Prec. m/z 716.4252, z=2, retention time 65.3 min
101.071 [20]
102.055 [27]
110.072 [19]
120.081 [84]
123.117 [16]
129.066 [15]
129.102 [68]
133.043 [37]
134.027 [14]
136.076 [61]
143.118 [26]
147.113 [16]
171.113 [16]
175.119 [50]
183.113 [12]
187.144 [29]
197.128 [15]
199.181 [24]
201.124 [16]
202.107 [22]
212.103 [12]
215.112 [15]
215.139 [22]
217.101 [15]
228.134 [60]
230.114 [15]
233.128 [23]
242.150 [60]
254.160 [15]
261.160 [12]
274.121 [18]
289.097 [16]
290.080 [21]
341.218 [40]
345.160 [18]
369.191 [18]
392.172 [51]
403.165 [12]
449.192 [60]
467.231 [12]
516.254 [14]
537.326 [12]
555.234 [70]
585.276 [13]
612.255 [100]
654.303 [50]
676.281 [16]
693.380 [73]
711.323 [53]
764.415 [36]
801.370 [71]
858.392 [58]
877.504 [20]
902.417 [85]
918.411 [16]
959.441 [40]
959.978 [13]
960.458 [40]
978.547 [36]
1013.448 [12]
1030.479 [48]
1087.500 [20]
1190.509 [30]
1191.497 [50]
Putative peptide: LNLLTLAPGGHIGR
Chance of being right: 0.99
Competing matches: none found
Molecular formula: C64H110N20O17
Explained intensity: 17%
From protein: Large ribosomal subunit protein uL4 C-terminal domain-containing protein (Esi_0454_0002, D7G1N6)
Residues: 233-246
Order taken from the database: L1-N2, P8-G13
Assigned peaks: 110.072 is imm. H, 175.119 is y1, 215.112 is y2-NH3, 228.134 is b2, 341.218 is b3, 693.380 is y7, 764.415 is y8, 877.504 is y9, 978.547 is y10

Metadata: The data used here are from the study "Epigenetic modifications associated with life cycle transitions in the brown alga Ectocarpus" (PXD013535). Taxonomy: Ectocarpus siliculosus. Conditions of this sample: strain: Ec32; material: histones from isolated nuclei; extract: acid-extracted histones, SDS-PAGE gel band, protease digest. The peptides result from digestion with trypsin. The measurements used Q Exactive HF-X as the mass spectrometer and HCD for fragmentation.